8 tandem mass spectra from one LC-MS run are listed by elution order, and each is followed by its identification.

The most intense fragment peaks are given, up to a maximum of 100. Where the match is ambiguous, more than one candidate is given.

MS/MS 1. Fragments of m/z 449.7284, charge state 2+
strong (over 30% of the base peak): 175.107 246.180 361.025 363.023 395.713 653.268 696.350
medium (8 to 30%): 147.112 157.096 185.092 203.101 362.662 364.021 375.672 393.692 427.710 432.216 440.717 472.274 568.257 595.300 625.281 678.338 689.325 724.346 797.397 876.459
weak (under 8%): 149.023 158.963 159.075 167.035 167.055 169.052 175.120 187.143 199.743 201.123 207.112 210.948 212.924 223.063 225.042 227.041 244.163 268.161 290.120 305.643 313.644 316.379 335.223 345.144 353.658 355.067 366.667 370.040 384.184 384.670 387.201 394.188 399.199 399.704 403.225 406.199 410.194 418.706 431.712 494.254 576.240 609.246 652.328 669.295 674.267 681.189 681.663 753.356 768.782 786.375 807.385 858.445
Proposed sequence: TTTTPEVK with a sodium ion in place of a proton (+21.982 Da); the site is not settled
Chance of being right: 90%
Organism: Rattus norvegicus
Peak assignments: y6 (696.35), b6 (653.27), a2 (175.11), y2 (246.18), y7 (797.40), y1 (147.11), y5 (595.30), b2 (203.10), y6-H2O (678.34), precursor-H2O^2 (440.72), b2-H2O (185.09), y4 (494.25), y7^2 (399.20)

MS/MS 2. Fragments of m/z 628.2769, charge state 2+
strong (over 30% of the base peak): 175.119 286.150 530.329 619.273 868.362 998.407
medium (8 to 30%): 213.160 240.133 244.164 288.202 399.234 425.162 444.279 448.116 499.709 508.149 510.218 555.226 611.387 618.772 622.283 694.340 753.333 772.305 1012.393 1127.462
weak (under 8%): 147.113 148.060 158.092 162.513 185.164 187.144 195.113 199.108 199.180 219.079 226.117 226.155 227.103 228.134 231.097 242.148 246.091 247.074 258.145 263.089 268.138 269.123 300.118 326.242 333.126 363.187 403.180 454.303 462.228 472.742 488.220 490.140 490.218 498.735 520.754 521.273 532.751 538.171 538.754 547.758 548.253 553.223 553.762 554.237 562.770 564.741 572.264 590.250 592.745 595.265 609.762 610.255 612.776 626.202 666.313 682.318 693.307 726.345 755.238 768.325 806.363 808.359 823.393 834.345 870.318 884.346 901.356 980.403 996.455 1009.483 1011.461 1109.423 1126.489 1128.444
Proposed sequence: KEPEFDDEPK plus a sodium ion in place of a proton (+21.982 Da), site not determined
Chance of being right: 90%
Peak assignments: y8 (998.41), precursor-H2O^2 (619.27), b2-H2O (240.13), y2 (244.16), b8 (1012.39), y8^2 (499.71), y4 (510.22), y9 (1127.46), b9^2 (555.23), y6 (772.31), b9 (1109.42), y1 (147.11), y8-H2O (980.40), y7 (901.36), y2-H2O (226.16), b2 (258.15)

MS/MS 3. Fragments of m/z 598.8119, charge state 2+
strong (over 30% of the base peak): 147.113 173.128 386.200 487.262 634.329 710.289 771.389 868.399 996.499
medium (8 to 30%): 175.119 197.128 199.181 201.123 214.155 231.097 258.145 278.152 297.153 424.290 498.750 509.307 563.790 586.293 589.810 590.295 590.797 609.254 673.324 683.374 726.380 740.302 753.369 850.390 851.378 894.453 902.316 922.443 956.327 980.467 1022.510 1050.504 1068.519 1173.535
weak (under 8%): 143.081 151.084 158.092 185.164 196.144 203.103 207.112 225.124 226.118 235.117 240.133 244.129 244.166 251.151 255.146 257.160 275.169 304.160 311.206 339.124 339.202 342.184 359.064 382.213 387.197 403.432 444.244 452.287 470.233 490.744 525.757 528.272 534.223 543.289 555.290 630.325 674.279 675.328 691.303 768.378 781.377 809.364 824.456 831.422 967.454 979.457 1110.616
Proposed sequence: SLKDEDVLQK, carrying a sodium ion in place of a proton (+21.982 Da) at an undetermined site
Chance of being right: 90%
Organism: Rattus norvegicus
Peak assignments: a2 (173.13), y7 (868.40), y8 (996.50), b6 (710.29), y1 (147.11), b9 (1050.50), y8^2 (498.75), y7-H2O (850.39), precursor-NH3^2 isotope (590.80), precursor-NH3^2 (590.30), a8 (894.45), y7-NH3 (851.38), y6 (753.37), b2 (201.12), b8 (922.44), a9 (1022.51), y2-NH3 (258.15), y8-NH3 isotope (980.47), precursor-H2O^2 (589.81), b7 (809.36), y8-NH3 (979.46), y2-H2O (257.16), b3-H2O (311.21), y9^2 (555.29), b9^2 (525.76), b4 (444.24), y2 (275.17)

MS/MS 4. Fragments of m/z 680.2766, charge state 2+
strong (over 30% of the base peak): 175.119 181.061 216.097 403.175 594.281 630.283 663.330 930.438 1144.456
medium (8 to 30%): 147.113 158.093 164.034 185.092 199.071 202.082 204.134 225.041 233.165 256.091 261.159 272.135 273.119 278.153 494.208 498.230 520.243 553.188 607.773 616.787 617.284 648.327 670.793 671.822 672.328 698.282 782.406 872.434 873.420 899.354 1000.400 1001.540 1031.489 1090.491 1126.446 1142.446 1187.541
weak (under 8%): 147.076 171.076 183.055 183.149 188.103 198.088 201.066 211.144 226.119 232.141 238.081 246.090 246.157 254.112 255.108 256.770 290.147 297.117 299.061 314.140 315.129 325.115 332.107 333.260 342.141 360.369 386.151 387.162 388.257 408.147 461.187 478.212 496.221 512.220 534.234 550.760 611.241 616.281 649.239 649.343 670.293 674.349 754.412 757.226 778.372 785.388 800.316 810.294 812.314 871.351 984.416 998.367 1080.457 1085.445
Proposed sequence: SQGSTSNSDW(+31.99)MK
Chance of being right: 90%
PTMs: dioxidation on W10; Molecular formula: C53H82N16O24S; Organism: Rattus norvegicus; Order not fixed by the main ion series: S1-Q2, S6-N7, S8-D9
Peak assignments: b2 (216.10), y10 (1144.46), y8 (1000.40), y7 (899.35), b3 (273.12), y1 (147.11), y2 (278.15), y10-H2O (1126.45), b2-NH3 (199.07), y5 (698.28), b3-NH3 (256.09), y3 (496.22), b3-H2O (255.11), b2-H2O (198.09), a2 (188.10), y3-H2O (478.21), b4-H2O (342.14)

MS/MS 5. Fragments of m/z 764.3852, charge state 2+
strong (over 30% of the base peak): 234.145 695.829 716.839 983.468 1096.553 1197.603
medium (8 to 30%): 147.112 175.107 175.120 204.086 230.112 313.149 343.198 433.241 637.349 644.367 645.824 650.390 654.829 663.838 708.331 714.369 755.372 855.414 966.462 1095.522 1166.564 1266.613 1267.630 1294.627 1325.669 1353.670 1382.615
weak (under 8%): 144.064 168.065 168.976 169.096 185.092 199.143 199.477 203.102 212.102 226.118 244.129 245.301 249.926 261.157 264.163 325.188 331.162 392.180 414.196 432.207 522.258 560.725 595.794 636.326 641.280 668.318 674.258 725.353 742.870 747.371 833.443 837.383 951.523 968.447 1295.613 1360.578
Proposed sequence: TTQTLQTLGEAQSK and a sodium ion in place of a proton (+21.982 Da), position not fixed by the fragments
Chance of being right: 90%
Organism: Rattus norvegicus
Peak assignments: y11 (1197.60), y2 (234.15), y9 (983.47), y10 (1096.55), precursor-H2O^2 (755.37), b10 (1095.52), b12 (1294.63), y12 (1325.67), b11 (1166.56), y1 (147.11), y12-NH3^2 (654.83), y4 (433.24), y8 (855.41), y9-NH3 (966.46), b3-H2O (313.15), int. QTL (343.20), int. TQ (230.11), a2 (175.11), y6 (641.28), int. QTL-H2O (325.19), b2-H2O (185.09), int. TQ-H2O (212.10), b3 (331.16), b4 (432.21), b4-H2O (414.20), b2 (203.10)

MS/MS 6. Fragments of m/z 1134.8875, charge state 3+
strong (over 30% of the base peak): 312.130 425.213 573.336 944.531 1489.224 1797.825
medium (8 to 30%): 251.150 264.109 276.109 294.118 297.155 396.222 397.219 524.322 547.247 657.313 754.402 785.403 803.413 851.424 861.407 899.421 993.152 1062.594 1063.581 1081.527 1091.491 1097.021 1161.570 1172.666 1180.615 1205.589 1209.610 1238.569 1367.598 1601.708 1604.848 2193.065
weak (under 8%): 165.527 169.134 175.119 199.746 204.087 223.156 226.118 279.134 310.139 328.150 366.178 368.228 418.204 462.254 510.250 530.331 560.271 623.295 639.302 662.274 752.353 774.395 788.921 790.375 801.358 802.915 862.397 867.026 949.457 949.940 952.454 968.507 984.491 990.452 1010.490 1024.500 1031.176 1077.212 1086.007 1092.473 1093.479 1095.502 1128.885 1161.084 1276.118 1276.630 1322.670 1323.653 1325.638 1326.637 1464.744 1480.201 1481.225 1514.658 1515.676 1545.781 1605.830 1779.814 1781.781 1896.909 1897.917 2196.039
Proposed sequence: SSHLPTEVTEKPQAVPVSFEFTEAKDENER at M+1
Chance of being right: 99%
PTMs: none; Molecular formula: C148H229N39O53; Organism: Rattus norvegicus; Order not fixed by the main ion series: S1-H3, P5-E7, P12-A14, P16-V17, N28-E29
Peak assignments: b3 (312.13), y15 (1797.83), b4 (425.21), y26^2 (1489.22), b3-H2O (294.12), y15^2 (899.42), a4 (397.22), y19 (2193.07), y13 (1601.71), y4 (547.25), int. HL (251.15), b10 (1081.53), y11 (1367.60), y10 (1238.57), y7 (861.41), b15 (1604.85), b8 (851.42), y9 (1091.49), int. PQAV (396.22), y19^2 (1097.02), int. PQA (297.16), int. PTEVTE (657.31), b15^2 isotope (803.41), b11 (1209.61), y5 (662.27), y8 (990.45), y27^2 (1545.78), y23^2 (1325.64), y16 isotope (1897.92), int. PTE (328.15), int. PQ (226.12), y22^2 isotope (1276.63), y20^2 (1161.08), b7 (752.35), y12 (1514.66), y26-H2O^2 (1480.20), y1 (175.12), y6 (790.38), y16 (1896.91), y15-H2O (1779.81), int. HL-CO (223.16), b15^2 (802.92), b9 (952.45), y13^2 (801.36), y22^2 (1276.12), precursor-NH3^3 (1128.89), int. PVSFE (560.27), y3 (418.20), int. PTE-H2O (310.14)

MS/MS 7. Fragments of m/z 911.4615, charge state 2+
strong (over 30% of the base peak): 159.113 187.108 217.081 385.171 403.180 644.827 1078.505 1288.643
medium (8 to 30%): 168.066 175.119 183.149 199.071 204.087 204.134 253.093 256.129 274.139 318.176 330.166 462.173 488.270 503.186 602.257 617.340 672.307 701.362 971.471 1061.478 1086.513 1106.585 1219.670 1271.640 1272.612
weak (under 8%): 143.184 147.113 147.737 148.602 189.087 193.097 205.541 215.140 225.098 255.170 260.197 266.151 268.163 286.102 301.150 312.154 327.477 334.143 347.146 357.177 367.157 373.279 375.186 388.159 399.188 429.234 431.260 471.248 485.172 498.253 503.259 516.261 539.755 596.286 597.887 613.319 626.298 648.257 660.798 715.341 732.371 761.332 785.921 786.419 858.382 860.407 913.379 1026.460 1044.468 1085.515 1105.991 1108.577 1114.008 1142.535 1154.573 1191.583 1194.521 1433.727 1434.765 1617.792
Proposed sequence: YSHDVLSEQNFQILK at M+1
Chance of being right: 90%
PTMs: none; Molecular formula: C82H125N21O26; Order not fixed by the main ion series: Y1-S2, S7-F11
Peak assignments: b4 (503.19), y9 (1106.59), y10 (1219.67), b5 (602.26), b6 (715.34), y13^2 isotope (786.42), y2 (260.20), y1 (147.11), y13^2 (785.92), y3 (373.28), b11^2 (660.80), b4-H2O (485.17), b3 (388.16)

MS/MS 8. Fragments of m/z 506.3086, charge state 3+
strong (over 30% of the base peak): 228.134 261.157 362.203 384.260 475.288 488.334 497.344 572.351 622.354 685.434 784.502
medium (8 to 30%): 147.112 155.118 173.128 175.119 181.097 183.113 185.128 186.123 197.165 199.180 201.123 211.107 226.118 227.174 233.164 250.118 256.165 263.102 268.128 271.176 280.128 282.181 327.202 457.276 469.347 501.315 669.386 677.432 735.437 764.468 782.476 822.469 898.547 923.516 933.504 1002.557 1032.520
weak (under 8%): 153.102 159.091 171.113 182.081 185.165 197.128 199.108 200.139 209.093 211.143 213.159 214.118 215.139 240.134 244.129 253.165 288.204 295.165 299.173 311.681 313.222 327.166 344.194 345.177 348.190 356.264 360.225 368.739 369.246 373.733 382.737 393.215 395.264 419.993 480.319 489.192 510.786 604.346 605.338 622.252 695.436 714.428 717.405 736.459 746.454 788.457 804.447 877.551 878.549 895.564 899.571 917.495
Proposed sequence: KAAILPTSIFLTNK
Chance of being right: 99%
PTMs: none; Molecular formula: C71H121N17O19; Order not fixed by the main ion series: K1-A2
Peak assignments: b5 (497.34), y5 (622.35), y3 (362.20), y2 (261.16), y4 (475.29), b4 (384.26), b8-H2O (764.47), a5 (469.35), int. SI-CO (173.13), y7 (822.47), b8 (782.48), int. IL (227.17), int. IL-CO (199.18), b7-H2O (677.43), y1 (147.11), int. SI (201.12), b2-NH3 (183.11), int. AAI (256.17), y6 (735.44), b3 (271.18), y8 (923.52), y9-H2O (1002.56), int. PT-H2O (181.10), int. AI (185.13), y4-H2O (457.28), a4 (356.26), b5-NH3 (480.32), y5-H2O (604.35), b3-H2O (253.17), y2-NH3 (244.13), int. AAIL (369.25), int. PT (199.11), b7 (695.44), y3-H2O (344.19), int. PT-CO (171.11), b8-H2O^2 (382.74), int. SIF (348.19), b9 (895.56), b2 (200.14), int. LT (215.14), int. LP (211.14), y3-NH3 (345.18), int. AILP (395.26), y5^2 (311.68), int. LT-H2O (197.13), y9^2 (510.79), b9-H2O (877.55)

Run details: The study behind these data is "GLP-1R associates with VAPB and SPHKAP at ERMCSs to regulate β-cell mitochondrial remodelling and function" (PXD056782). Sampled organism(s): Rattus norvegicus. Sample conditions: material: beta cell line (insulinoma cells); extract: anti-FLAG co-immunoprecipitate, on-bead tryptic digest. Digested with trypsin. The peptide ions were fragmented by HCD; the mass spectrometer was Q Exactive.